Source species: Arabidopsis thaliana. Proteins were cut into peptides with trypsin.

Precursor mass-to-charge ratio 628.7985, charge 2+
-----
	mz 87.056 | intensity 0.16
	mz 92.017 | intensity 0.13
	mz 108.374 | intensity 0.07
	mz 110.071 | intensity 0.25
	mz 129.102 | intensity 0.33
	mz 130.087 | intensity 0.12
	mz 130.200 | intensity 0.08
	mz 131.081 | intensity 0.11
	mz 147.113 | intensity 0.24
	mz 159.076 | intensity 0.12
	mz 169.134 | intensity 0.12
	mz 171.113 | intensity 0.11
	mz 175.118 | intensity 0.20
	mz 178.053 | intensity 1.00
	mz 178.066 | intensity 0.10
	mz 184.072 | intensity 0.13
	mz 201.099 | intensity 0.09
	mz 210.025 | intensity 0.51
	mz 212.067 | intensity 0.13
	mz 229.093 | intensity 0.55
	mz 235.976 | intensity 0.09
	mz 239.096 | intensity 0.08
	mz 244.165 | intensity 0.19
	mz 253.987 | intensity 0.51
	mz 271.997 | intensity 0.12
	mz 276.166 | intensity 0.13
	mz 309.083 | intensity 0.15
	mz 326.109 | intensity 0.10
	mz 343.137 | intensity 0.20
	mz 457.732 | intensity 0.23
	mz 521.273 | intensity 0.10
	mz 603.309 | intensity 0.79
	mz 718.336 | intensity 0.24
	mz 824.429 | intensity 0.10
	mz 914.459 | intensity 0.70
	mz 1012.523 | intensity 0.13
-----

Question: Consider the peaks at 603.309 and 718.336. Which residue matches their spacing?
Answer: The residue matching the gap of 115.027 is aspartate (D), residue mass 115.027.

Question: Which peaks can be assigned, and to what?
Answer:
175.118  y1+ +R
276.166  y2+ +T
603.309  y5+ +PTE
718.336  y6+ +D
914.459  y8+ +PV
457.732  y8++
229.093  b2+ +NN
343.137  b3+ +N
212.067  b2-NH3+
326.109  b3-NH3+
87.056  a1+
201.099  a2+

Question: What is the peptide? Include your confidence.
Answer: NNNPVDPTETR
Confidence in the match: 99%